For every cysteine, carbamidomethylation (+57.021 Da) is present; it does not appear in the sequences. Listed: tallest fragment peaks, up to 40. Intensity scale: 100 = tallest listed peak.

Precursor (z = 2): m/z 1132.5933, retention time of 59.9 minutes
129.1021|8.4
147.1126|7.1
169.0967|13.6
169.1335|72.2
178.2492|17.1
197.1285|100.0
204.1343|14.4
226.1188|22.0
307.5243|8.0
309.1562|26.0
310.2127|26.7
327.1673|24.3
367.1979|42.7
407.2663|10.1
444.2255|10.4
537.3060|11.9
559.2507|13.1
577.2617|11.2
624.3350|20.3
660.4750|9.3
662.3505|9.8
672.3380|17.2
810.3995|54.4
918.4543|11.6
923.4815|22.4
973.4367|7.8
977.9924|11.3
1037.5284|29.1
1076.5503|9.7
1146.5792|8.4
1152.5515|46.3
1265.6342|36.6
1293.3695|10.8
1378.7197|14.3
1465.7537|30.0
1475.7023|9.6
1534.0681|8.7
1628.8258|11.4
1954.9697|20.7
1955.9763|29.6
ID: [Delta:H(2)C(2)]-AVLPAGTYSLIDNIGESGIYGK
Posterior probability: 85%
PTMs: an acetaldehyde adduct on the N-terminus | Calculated monoisotopic mass: 2263.1736 Da | Error: -0.7 ppm | Bonds covered: 16 of 21 | Neutral mass: 2263.172 Da | Residues whose order the peaks leave open: A1-V2, A5-T7, G15-E16, G18-I19
Identified fragments:
- y1-H2O, 129.1021
- y1, 147.1126
- PA internal, 169.0967
- a2, 169.1335
- b2, 197.1285
- y2, 204.1343
- PAG internal, 226.1188
- b3, 310.2127
- PAGT internal, 327.1673
- y3, 367.1979
- b4, 407.2663
- y5, 537.3060
- PAGTYS internal, 577.2617
- y6, 624.3350
- y8, 810.3995
- y9, 923.4815
- y19²⁺, 977.9924
- y10, 1037.5284
- y11, 1152.5515
- y12, 1265.6342
- y13, 1378.7197
- y14, 1465.7537
- y15, 1628.8258
- y19, 1954.9697
- y19 isotope, 1955.9763

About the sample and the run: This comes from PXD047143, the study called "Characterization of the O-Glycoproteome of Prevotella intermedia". Organism(s): Prevotella intermedia ATCC 25611 = DSM 20706. Sample details: strain: ATCC 25611. Peptides were produced with trypsin as the protease. Data acquired on Orbitrap Fusion Lumos.